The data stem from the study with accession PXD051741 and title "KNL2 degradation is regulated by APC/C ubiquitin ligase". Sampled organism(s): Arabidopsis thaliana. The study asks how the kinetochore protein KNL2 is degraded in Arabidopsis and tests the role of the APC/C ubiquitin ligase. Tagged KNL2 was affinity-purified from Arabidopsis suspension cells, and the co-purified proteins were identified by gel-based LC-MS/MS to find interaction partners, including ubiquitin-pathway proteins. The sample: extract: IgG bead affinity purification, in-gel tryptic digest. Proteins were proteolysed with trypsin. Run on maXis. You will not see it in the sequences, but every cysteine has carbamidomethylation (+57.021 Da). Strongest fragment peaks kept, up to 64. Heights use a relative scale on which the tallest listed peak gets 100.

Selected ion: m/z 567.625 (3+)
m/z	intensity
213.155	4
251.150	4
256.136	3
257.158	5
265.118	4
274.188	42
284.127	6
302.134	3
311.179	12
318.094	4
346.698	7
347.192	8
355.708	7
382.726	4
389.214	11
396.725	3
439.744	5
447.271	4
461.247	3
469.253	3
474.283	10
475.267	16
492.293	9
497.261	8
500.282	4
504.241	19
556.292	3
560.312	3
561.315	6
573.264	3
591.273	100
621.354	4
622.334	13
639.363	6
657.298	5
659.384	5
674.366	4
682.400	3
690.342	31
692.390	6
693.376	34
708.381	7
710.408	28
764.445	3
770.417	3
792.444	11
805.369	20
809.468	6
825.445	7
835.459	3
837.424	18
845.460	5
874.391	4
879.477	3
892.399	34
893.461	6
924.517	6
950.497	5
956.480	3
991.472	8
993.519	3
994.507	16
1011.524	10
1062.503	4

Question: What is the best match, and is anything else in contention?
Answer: QLLHFAVSDVSDDVR
Probability: 99%

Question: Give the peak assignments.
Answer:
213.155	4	none
251.150	4	int. LH
256.136	3	none
257.158	5	y2-NH3
265.118	4	none
274.188	42	y2
284.127	6	int. VSD-H2O
302.134	3	int. VSD
311.179	12	b5-H2O++
318.094	4	int. SDD
346.698	7	b6-H2O++
347.192	8	b6-NH3++
355.708	7	b6++
382.726	4	none
389.214	11	y3
396.725	3	b7-NH3++
439.744	5	b8-H2O++
447.271	4	none
461.247	3	none
469.253	3	int. LHFA
474.283	10	b4-H2O
475.267	16	b4-NH3
492.293	9	b4
497.261	8	b9-H2O++
500.282	4	none
504.241	19	y4
556.292	3	none
560.312	3	none
561.315	6	none
573.264	3	y5-H2O
591.273	100	y5
621.354	4	b5-H2O
622.334	13	b5-NH3
639.363	6	b5
657.298	5	none
659.384	5	none
674.366	4	none
682.400	3	none
690.342	31	y6
692.390	6	b6-H2O
693.376	34	b6-NH3
708.381	7	none
710.408	28	none
764.445	3	none
770.417	3	none
792.444	11	b7-NH3
805.369	20	y7
809.468	6	b7
825.445	7	none
835.459	3	none
837.424	18	none
845.460	5	none
874.391	4	y8-H2O
879.477	3	b8-NH3
892.399	34	y8
893.461	6	none
924.517	6	none
950.497	5	none
956.480	3	none
991.472	8	y9
993.519	3	b9-H2O
994.507	16	b9-NH3
1011.524	10	b9
1062.503	4	y10

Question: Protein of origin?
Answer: 26S proteasome non-ATPase regulatory subunit 1 homolog A (RPN2A, O48844), residues 611 to 625; it is shared, with other genes numbering 5.

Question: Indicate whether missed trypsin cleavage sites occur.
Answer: No, none.

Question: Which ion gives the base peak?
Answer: At m/z 591.273: y5, corresponding to the last 5 residues (SDDVR), charge 1+.